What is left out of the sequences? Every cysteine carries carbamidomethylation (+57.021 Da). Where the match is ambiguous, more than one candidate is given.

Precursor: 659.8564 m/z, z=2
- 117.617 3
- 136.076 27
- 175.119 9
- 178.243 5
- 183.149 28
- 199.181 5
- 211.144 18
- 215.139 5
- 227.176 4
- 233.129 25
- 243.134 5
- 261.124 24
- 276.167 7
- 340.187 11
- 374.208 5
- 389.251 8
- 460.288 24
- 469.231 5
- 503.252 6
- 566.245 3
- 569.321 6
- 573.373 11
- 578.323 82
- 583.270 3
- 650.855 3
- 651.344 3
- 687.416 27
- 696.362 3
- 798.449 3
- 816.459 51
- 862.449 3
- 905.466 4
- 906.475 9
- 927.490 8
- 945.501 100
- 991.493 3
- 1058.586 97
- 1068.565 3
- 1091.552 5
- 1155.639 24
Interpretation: YPLEENIALTR (confident)
Chemical formula: C59H95N15O19 | Monoisotopic mass: 1317.6929 Da | Share of listed intensity explained: 93% | Bond coverage: 10 of 10 | Neutral mass: 1317.698 Da | Residues the ladder does not order: none
Labelled peaks:
- imm(Y), 136.076
- y1, 175.119
- int. PL-CO, 183.149
- int. PL, 211.144
- int. LT, 215.139
- a2, 233.129
- int. LE, 243.134
- b2, 261.124
- y2, 276.167
- int. PLE, 340.187
- b3, 374.208
- y3, 389.251
- y4, 460.288
- int. PLEE, 469.231
- b4, 503.252
- y10-H2O^2, 569.321
- y5, 573.373
- y10^2, 578.323
- int. PLEEN, 583.270
- p-H2O^2, 650.855
- p-NH3^2, 651.344
- y6, 687.416
- int. PLEENI, 696.362
- y7-H2O, 798.449
- y7, 816.459
- y8-H2O, 927.490
- y8, 945.501
- y9, 1058.586
- y10, 1155.639

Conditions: Material from Moorella thermoacetica ATCC 39073 was analysed. Sample conditions: strain: ATCC 39073. Protease: trypsin. The instrument was Orbitrap Fusion Lumos, and the fragmentation method was HCD.